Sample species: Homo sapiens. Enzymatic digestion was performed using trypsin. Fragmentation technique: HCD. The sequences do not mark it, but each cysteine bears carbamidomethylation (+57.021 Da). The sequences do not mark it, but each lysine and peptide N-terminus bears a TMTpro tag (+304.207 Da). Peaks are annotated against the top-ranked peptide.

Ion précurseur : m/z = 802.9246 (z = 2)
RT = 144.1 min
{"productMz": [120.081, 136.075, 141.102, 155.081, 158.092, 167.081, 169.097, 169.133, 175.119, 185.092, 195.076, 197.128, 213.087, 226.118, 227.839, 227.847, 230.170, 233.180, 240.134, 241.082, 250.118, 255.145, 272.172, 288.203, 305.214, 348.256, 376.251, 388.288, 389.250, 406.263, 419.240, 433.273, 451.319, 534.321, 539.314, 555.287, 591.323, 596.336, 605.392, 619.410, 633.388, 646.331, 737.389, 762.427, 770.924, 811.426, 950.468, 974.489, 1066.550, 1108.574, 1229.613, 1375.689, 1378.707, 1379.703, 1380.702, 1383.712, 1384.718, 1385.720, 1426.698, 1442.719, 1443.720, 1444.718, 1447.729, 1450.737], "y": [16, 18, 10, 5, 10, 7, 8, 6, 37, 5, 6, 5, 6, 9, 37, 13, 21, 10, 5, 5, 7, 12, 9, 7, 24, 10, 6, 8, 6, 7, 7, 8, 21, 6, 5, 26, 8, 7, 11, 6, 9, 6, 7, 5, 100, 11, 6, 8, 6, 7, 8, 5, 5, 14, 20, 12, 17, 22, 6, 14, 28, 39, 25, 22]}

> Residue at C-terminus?
Residue: arginine (R).

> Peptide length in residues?
It contains 11 residues.

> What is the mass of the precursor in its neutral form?
The calculation (m/z − 1.00728) × 2 returns 1603.835 Da.

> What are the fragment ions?
175.12: y1, 272.17: y2, 419.24: y3, 591.32: y5, 433.27: b1, 534.32: b2, 633.39: b3, 158.09: y1-NH3, 255.15: y2-NH3, 1108.57: y10-CH4SO, 605.39: a3, 770.92: p-CH4SO++, 120.08: imm. F, 305.21: whole tag

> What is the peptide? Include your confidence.
QTVM(+15.99)FSATFPR (0.99)

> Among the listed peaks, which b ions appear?
b1, b2 and b3.

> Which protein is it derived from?
Probable ATP-dependent RNA helicase DDX46 (DDX46, Q7L014), residues 555 to 565.

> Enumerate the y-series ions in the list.
y1, y2, y3 and y5.

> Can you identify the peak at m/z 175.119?
At m/z 175.119 the ion is y1, which denotes the last residue (R), charge 1+.